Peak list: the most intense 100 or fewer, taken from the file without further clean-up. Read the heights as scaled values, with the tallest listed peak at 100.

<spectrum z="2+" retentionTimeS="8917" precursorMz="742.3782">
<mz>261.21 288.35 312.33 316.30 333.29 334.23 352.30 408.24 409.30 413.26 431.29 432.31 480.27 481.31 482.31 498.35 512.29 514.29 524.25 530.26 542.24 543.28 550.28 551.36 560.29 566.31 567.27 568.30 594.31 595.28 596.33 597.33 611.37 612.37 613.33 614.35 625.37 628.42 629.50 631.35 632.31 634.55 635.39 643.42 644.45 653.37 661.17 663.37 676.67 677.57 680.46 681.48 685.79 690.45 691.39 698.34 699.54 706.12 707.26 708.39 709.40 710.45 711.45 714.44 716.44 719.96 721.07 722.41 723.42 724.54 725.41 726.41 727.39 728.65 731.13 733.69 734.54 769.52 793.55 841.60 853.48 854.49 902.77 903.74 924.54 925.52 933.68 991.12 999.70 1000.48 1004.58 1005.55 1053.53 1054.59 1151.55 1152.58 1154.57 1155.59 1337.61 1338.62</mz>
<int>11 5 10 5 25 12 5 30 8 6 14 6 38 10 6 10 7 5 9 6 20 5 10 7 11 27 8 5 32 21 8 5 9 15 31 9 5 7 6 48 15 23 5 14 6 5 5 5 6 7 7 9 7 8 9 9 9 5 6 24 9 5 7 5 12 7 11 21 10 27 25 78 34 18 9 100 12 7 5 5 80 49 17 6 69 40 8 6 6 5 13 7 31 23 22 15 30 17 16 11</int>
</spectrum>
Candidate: DTLTEALPYFWK (0.99)
Monoisotopic mass: 1482.7395 Da
Mass error: +1.6 ppm
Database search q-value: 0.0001
Neutral mass: 1482.742 Da
Annotated peaks: 333.29 (y2+) | 413.26 (b4-H2O+) | 431.29 (b4+) | 432.31 (b4+ 13C) | 480.27 (y3+) | 481.31 (y3+ 13C) | 542.24 (b5-H2O+) | 560.29 (b5+) | 613.33 (b6-H2O+) | 614.35 (b6-H2O+ 13C) | 631.35 (b6+) | 632.31 (b6+ 13C) | 634.55 (y10++) | 643.42 (y4+) | 644.45 (y4+ 13C) | 716.44 (a7+) | 722.41 (y5-H2O+) | 723.42 (y5-H2O+ 13C) | 726.41 (b7-H2O+) | 727.39 (b7-H2O+ 13C) | 733.69 (precursor-H2O++) | 853.48 (y6+) | 854.49 (y6+ 13C) | 924.54 (y7+) | 925.52 (y7+ 13C) | 1004.58 (b9+) | 1005.55 (b9+ 13C) | 1053.53 (y8+) | 1054.59 (y8+ 13C) | 1151.55 (b10+) | 1152.58 (b10+ 13C) | 1154.57 (y9+) | 1155.59 (y9+ 13C) | 1337.61 (b11+) | 1338.62 (b11+ 13C)

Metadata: The sample was prepared from Magallana gigas. Experimental condition: material: gill mitochondria; extract: phosphoprotein-enriched mitochondrial proteins. The peptides result from digestion with trypsin. Fragmentation: CID. Fragment masses are of low resolution, good to about 0.5 m/z.